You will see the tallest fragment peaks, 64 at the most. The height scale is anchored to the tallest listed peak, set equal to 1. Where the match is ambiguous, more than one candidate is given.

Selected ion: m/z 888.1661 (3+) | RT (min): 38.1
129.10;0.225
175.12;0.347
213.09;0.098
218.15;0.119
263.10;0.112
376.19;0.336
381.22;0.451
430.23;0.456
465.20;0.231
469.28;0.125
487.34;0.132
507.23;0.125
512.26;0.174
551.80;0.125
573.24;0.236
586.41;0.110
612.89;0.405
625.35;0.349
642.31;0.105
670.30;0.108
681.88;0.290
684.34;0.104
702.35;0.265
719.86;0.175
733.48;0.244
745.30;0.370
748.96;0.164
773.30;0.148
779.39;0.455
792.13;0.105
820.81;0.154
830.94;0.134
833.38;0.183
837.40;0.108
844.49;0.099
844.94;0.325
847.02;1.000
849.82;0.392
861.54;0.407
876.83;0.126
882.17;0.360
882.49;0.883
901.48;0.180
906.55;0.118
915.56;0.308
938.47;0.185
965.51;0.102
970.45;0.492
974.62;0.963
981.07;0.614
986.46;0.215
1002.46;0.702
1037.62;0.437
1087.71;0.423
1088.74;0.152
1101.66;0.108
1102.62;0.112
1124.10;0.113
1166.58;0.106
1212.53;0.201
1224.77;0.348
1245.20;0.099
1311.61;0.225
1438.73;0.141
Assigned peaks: 175.12 (y1); 469.28 (PVSGK internal); 487.34 (y4); 586.41 (y5); 612.89 (y10++); 684.34 (b7-H2O); 702.35 (b7); 719.86 (b14++); 733.48 (y6); 748.96 (y13++); 779.39 (b15-H2O++); 820.81 (y22+++); 833.38 (b8); 844.94 (b16++); 847.02 (y15++); 849.82 (y23+++); 861.54 (y7); 882.17 (prec-H2O+++); 882.49 (prec-NH3+++); 901.48 (b17++); 906.55 (y16-H2O++); 915.56 (y16++); 965.51 (b18++); 970.45 (b9); 974.62 (y8); 981.07 (y17++); 1037.62 (y18++); 1087.71 (y9); 1101.66 (y19++); 1124.10 (b21++); 1166.58 (b11); 1224.77 (y10); 1438.73 (b14)
Proposed peptide: DSSGNKIMHPVSGKHILQFVAIKR [very strong]
Modifications: none | Calculated monoisotopic mass: 2661.4537 Da | Precursor error: +8.5 ppm | Matched intensity: 62% | Bond coverage: 17 of 23 | Protein: ADP-ribose pyrophosphatase, mitochondrial (NUDT9, Q9BW91) | Position in protein: 181-204 | Order taken from the database: S3-N5, P10-V11, S12-K14, I22-K23

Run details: The sample is from Homo sapiens. Digested with trypsin. MS/MS fragmentation: HCD.